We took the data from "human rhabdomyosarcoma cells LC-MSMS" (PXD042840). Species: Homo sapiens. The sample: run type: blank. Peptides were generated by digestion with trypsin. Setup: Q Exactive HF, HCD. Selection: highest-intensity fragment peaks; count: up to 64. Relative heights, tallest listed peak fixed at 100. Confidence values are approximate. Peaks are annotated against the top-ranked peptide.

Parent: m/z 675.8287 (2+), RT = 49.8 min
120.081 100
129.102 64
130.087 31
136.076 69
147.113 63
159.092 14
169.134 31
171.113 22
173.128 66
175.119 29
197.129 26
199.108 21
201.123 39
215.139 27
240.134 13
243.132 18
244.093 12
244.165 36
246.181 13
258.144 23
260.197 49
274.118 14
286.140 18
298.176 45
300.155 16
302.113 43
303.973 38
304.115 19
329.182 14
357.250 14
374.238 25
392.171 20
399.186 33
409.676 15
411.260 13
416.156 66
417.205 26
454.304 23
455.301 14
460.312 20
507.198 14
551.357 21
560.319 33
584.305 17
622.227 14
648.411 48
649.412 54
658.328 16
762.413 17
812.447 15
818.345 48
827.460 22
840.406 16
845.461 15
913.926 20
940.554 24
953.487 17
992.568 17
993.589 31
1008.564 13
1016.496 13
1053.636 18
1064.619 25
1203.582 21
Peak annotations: 147.113 is y1 +K | 246.181 is y2 +V | 845.461 is y7 | 1203.582 is y10 +N(deam)DQ | 129.102 is y1-H2O | 130.087 is y1-NH3 | 827.460 is y7-H2O | 120.081 is immonium F
Possible sequences:
* FN(deam)DQDIEEIVK, 0.70
Observed mass: 1349.643 Da